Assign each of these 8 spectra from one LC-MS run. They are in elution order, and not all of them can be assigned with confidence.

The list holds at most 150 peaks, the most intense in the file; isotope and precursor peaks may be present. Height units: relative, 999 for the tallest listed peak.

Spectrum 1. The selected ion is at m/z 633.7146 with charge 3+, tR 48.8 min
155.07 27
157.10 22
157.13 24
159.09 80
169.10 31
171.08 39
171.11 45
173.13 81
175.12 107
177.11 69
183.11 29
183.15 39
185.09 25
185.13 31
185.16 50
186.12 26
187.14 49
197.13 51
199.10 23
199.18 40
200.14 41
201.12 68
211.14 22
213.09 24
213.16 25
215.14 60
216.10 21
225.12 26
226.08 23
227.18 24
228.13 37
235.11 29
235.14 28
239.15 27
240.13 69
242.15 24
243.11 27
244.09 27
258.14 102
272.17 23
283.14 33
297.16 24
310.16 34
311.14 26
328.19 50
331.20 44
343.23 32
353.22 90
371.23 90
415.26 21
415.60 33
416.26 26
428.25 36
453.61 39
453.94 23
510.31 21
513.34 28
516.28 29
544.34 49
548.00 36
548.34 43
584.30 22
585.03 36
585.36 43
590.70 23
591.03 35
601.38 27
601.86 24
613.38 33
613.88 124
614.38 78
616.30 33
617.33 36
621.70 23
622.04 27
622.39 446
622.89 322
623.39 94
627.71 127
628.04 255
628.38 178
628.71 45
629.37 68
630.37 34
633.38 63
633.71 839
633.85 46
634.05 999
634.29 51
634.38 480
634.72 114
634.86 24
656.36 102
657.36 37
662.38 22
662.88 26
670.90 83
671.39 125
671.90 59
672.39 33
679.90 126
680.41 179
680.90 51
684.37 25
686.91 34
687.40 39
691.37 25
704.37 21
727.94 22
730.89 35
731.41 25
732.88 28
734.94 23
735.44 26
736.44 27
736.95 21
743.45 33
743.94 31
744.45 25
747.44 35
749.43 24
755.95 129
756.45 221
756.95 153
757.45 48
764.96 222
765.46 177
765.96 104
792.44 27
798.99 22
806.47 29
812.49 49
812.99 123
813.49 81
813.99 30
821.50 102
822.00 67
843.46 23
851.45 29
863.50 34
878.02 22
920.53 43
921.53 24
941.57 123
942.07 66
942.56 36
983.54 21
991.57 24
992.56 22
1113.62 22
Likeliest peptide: none found

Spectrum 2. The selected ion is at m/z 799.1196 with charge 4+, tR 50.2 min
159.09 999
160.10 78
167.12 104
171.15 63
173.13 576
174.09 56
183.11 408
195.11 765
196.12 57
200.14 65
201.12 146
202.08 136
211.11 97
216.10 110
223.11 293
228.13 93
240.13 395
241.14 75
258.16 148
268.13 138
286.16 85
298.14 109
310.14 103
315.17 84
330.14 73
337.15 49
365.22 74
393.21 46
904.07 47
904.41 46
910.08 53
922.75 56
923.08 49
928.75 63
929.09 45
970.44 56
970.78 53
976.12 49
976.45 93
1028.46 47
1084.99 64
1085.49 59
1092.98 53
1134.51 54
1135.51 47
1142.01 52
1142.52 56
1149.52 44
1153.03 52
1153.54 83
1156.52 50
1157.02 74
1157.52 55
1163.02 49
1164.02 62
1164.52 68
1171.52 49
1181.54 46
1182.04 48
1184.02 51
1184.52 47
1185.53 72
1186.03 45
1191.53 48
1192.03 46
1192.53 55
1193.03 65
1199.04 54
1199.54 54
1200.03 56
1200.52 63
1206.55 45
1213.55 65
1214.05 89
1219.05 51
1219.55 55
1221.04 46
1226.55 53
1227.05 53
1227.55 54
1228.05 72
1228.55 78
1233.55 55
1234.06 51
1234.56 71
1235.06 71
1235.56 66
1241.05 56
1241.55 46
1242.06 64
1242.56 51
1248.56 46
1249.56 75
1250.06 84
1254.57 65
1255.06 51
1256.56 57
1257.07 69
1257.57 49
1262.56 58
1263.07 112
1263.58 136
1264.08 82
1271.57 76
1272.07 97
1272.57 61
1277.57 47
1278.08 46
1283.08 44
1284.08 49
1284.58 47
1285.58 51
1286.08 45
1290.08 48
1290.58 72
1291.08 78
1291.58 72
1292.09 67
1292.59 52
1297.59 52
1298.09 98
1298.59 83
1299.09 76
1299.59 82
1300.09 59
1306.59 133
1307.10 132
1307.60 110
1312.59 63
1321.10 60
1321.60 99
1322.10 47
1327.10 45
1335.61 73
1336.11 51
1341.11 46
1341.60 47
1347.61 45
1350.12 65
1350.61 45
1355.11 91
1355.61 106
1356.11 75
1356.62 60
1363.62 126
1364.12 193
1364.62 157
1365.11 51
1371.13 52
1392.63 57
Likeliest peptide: not identified

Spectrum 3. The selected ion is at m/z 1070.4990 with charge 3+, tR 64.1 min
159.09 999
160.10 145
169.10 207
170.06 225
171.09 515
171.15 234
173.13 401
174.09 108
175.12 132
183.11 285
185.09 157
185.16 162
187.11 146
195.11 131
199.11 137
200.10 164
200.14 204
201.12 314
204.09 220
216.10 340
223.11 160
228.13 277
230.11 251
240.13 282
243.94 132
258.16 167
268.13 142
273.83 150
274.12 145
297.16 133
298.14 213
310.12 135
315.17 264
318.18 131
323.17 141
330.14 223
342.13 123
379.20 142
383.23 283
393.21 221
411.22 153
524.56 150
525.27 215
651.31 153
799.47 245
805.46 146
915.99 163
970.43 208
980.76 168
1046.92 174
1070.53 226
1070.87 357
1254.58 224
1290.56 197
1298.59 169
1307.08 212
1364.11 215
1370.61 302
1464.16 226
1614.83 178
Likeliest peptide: no reliable match

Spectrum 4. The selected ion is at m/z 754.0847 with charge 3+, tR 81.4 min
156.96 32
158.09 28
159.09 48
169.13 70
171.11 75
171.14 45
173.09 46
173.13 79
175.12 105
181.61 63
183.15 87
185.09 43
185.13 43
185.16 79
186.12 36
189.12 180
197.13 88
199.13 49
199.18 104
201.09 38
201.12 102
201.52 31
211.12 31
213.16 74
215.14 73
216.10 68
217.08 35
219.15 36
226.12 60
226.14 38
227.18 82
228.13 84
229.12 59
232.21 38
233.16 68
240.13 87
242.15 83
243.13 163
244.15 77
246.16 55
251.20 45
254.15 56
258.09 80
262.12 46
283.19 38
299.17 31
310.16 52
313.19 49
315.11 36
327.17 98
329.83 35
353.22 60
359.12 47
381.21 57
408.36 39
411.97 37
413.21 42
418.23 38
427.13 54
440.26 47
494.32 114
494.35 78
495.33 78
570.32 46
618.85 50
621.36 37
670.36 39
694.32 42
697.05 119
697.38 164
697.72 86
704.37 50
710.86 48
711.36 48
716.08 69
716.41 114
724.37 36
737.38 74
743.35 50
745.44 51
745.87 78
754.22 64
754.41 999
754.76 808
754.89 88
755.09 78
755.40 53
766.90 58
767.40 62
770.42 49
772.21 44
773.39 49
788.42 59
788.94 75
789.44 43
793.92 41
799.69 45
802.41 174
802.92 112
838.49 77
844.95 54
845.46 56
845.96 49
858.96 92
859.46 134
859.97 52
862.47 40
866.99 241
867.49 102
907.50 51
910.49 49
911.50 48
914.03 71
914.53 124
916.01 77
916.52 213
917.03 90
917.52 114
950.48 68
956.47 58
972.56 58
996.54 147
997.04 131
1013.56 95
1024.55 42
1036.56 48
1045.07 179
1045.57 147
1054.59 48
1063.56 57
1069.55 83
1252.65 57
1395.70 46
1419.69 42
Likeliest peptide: LKYGIGSAC(+57.02)IGGGQGIALLLEAV
Certainty: 90%
Interpreted peaks:
| m/z | ion |
|---|---|
| 189.12 | y2 |
| 802.41 | b17++ |
| 859.46 | b18++ isotope |
| 802.92 | b17++ isotope |
| 858.96 | b18++ |
| 171.11 | y2-H2O |
| 950.48 | b9 |
| 767.40 | b16++ isotope |
| 766.90 | b16++ |
| 1063.56 | b10 |
| 859.97 | b18++ 2nd isotope |
| 1036.56 | b21++ |
| 1419.69 | b15 |

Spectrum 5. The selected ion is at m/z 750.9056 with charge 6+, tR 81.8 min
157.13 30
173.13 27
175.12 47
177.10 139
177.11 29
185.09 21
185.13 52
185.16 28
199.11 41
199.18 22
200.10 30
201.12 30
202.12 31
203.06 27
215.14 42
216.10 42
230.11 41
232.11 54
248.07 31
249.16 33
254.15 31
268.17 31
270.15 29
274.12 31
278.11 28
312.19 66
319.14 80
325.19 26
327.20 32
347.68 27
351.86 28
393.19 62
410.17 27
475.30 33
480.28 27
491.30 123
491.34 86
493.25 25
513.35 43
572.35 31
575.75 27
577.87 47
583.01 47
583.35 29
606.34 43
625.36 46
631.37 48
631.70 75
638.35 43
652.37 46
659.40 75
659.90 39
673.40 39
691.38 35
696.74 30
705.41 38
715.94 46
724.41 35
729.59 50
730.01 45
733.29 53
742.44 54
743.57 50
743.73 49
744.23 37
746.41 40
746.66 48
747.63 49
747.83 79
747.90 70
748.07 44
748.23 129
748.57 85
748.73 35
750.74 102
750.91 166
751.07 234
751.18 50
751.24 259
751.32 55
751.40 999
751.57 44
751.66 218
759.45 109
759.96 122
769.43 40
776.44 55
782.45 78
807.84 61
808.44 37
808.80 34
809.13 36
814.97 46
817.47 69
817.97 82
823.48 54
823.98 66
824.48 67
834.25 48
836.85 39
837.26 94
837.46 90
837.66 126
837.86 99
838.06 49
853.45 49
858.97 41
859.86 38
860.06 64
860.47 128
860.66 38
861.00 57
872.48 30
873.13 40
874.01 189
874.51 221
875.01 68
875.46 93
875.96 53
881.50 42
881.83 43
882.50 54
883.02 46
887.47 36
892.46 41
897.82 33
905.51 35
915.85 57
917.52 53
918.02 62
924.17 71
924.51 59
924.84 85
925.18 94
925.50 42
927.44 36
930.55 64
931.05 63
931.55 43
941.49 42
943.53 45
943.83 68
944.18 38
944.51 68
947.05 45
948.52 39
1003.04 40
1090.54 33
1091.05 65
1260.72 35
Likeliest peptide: no peptide assigned

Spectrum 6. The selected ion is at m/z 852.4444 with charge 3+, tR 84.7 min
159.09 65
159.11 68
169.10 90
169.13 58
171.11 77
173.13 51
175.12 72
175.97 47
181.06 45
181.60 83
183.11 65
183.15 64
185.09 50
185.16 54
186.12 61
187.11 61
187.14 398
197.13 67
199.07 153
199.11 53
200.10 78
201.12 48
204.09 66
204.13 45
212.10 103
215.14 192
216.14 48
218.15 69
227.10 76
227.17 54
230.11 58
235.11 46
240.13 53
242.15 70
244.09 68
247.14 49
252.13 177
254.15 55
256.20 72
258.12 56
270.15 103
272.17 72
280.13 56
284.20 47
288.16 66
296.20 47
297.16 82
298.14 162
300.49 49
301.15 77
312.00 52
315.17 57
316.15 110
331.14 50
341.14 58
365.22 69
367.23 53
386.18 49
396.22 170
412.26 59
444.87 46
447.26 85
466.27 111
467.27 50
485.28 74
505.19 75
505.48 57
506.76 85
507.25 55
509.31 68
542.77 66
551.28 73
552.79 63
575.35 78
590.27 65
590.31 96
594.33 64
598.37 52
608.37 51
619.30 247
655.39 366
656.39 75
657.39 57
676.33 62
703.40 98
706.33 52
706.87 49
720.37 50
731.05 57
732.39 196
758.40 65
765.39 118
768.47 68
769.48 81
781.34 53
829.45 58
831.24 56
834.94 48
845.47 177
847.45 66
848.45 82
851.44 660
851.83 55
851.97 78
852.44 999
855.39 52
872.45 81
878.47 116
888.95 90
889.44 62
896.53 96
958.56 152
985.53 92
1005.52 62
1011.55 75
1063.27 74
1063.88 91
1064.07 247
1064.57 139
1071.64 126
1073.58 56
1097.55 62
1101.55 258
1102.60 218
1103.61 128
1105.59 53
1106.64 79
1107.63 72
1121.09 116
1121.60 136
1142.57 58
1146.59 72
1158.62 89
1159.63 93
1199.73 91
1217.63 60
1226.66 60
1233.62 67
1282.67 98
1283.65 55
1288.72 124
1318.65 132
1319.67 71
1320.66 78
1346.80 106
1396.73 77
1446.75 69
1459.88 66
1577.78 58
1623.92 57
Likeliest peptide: unknown

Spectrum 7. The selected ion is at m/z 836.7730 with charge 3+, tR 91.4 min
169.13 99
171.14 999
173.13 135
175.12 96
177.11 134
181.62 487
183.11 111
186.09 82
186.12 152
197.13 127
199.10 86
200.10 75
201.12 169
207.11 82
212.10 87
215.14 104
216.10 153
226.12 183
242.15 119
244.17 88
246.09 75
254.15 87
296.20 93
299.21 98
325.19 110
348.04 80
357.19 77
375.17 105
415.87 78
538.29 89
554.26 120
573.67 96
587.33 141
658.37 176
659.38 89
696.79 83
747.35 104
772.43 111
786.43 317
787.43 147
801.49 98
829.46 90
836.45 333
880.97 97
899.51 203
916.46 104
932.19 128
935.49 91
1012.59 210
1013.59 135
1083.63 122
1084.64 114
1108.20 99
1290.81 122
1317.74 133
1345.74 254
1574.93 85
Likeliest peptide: no reliable match

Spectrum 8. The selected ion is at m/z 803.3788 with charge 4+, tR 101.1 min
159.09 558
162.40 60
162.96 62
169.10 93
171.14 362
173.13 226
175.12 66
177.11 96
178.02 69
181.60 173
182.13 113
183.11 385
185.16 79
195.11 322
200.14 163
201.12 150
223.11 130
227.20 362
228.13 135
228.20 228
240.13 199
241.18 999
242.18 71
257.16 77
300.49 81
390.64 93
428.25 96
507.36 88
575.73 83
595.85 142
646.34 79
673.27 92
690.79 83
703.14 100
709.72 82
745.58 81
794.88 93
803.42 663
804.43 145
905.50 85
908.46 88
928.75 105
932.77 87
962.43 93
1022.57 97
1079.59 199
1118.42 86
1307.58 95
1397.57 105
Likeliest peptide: unassigned

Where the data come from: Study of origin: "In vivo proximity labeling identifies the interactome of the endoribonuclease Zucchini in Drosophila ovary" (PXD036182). The sample material stems from Drosophila melanogaster. Recorded for this sample: material: ovary; genotype: transgenic Zucchini-TurboID; treatment: bait: Zucchini-TurboID; extract: streptavidin-enriched biotinylated peptides. The proteins had been digested by trypsin. Mass spectrometer Orbitrap Eclipse, fragmentation HCD.